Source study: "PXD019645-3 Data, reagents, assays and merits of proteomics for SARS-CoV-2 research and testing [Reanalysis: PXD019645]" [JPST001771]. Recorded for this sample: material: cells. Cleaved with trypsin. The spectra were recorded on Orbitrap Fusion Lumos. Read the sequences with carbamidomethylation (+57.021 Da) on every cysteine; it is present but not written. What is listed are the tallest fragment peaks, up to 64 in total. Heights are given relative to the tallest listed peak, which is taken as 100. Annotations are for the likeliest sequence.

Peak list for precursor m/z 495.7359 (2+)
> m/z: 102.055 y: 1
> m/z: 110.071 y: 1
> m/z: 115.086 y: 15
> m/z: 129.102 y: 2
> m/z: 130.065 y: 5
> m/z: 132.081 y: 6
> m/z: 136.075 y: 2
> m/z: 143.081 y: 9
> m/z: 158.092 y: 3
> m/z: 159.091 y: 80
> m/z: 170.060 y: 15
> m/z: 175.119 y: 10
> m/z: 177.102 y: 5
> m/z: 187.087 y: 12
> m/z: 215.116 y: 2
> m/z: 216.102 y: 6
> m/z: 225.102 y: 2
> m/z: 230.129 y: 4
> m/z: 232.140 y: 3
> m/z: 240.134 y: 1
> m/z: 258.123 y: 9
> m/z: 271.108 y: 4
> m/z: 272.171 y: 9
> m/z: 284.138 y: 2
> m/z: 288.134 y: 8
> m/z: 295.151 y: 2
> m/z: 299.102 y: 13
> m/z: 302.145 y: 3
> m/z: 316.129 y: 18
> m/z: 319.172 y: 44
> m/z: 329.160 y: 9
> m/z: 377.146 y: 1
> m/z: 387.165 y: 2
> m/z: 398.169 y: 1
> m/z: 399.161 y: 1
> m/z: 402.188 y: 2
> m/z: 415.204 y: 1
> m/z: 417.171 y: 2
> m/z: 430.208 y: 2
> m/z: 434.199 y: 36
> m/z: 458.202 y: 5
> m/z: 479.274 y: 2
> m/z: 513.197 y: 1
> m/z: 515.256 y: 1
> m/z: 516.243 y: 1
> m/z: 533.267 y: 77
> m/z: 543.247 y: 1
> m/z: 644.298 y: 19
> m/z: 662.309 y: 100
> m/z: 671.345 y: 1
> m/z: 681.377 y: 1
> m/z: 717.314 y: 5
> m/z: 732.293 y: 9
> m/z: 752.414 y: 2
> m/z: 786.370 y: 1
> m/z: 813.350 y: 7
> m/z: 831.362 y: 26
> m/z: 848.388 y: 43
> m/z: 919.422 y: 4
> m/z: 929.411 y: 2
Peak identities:
y1 175.119
y2 232.140
y3 319.172
y4 434.199
y5 533.267
y6 662.309
y7 848.388
y8 919.422
b2 143.081
b3 329.160
b4 458.202
y1-NH3 158.092
y2-NH3 215.116
y3-NH3 302.145
y4-NH3 417.171
y5-H2O 515.256
y5-NH3 516.243
y6-H2O 644.298
y7-NH3 831.362
a2 115.086
a4 430.208
internal-AW-CO 230.129
internal-AW 258.123
internal-WE-CO 288.134
internal-WE 316.129
internal-AWE 387.165
immonium E 102.055
immonium W 159.091
Leading candidate: AAWEVDSGR [99%]
Modifications: none | Theoretical neutral mass: 989.4567 Da | Mass error: +0.6 ppm | Share of listed intensity explained: 81% | Order not shown by the fragments: none